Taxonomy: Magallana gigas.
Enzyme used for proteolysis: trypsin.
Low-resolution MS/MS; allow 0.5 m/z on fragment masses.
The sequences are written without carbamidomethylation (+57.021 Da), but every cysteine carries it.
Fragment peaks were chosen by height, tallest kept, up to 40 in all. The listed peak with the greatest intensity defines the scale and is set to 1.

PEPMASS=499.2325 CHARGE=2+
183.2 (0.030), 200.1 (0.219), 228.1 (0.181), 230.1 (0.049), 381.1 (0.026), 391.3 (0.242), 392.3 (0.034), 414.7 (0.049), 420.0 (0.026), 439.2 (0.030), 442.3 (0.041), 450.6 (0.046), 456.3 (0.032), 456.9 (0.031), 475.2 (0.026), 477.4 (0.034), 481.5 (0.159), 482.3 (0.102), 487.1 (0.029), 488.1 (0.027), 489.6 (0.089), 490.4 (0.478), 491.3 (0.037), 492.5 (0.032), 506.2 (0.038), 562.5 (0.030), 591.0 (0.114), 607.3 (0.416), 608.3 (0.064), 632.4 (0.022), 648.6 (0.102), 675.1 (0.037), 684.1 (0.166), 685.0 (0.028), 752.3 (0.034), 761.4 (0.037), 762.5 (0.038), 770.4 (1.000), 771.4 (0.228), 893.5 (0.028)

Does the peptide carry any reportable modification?
None to report.

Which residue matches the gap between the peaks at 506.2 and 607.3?
Gap 101.1: threonine (T), residue mass 101.0.

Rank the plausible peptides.
* NLYTDTDR	99%

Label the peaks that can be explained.
y4 (506.2), y5 (607.3), y6 (770.4), y7^2 (442.3), b2 (228.1), y6-18 (752.3), b4-17 (475.2), a2 (200.1), y3 or b3 (391.3), prec-18^2 (490.4), y5 M+1 (608.3), y6 M+1 (771.4)

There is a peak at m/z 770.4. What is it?
The peak at m/z 770.4 is the ion y6, which here means the last 6 residues (YTDTDR), charge 1+.